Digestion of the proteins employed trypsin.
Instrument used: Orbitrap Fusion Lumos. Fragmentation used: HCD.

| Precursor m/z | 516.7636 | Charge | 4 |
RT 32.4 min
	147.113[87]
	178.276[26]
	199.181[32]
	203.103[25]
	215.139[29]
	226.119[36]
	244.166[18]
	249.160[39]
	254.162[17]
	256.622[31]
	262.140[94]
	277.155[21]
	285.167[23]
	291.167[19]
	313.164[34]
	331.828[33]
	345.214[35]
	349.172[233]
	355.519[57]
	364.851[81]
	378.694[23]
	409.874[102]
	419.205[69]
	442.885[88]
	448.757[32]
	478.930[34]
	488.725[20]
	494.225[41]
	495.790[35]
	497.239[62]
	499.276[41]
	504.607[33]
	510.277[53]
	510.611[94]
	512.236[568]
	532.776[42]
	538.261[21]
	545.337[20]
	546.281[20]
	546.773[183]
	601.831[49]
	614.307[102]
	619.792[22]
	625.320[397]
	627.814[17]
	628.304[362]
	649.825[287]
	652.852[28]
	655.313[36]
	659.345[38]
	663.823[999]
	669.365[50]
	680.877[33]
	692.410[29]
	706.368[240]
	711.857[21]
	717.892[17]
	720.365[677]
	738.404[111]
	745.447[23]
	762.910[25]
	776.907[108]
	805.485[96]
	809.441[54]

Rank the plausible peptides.
RPEGMHREVYALLYSDK (confidence 99%)

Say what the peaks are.
147.113  y1+
249.160  LY-CO internal
254.162  b2+
256.622  y4++
262.140  y2+
277.155  LY internal
313.164  y5++
331.828  b8+++
349.172  y3+
364.851  b9+++
419.205  b10+++
442.885  b11+++
488.725  b8-NH3++
494.225  y4-H2O+
497.239  b8++
512.236  y4+
538.261  b9-NH3++
546.773  b9++
619.792  b10-NH3++
625.320  y5+
628.304  b10++
655.313  b11-NH3++
663.823  b11++
711.857  b12-NH3++
720.365  b12++
738.404  y6+
776.907  b13++
809.441  y7+

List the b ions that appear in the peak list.
b2, b8, b9, b10, b11, b12 and b13.

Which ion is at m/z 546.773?
What appears at m/z 546.773 is b9++, namely the first 9 residues (RPEGMHREV), charge 2+.

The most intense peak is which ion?
Ion b11++ is the peak at m/z 663.823: the first 11 residues (RPEGMHREVYA), charge 2+.